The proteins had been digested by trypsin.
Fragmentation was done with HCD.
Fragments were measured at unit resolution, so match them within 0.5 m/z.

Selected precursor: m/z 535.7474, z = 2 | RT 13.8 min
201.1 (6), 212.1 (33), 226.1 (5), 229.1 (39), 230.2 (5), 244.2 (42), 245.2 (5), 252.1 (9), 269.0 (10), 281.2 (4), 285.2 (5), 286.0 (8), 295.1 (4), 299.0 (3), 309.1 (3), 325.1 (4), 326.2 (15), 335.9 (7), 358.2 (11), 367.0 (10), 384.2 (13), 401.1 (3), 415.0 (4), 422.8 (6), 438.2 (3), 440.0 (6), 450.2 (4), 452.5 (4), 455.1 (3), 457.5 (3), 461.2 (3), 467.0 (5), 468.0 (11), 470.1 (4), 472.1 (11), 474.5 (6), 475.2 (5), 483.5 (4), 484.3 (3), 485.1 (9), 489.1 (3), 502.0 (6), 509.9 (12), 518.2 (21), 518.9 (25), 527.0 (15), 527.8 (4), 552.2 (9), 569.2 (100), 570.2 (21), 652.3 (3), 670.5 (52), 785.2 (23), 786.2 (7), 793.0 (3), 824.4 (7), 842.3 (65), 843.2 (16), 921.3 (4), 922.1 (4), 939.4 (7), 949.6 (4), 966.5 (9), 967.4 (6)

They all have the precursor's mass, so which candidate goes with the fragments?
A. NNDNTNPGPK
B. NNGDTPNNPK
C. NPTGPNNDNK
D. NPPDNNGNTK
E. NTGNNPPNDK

Pick B, NNGDTPNNPK. Ion types: b and y; matched: 3 for A, 13 for B, 2 for C, 3 for D and 2 for E.

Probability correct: 0.99
Annotated peaks: a2 = 201.1; b2-NH3 = 212.1; y2-H2O = 226.1; b2 = 229.1; y2 = 244.2; b3-NH3 = 269.0; b3 = 286.0; y3 = 358.2; y7-H2O++ or b4-NH3 = 384.2; b4 = 401.1; y4-NH3 = 455.1; y4 = 472.1; b5-NH3 = 485.1; b5 = 502.0; parent-H2O++ = 527.0; y5-NH3 = 552.2; y5 = 569.2; y5 isotope = 570.2; y6-H2O = 652.3; y6 = 670.5; y7 = 785.2; y7 isotope = 786.2; y8-H2O = 824.4; y8 = 842.3; y8 isotope = 843.2; y9-NH3 = 939.4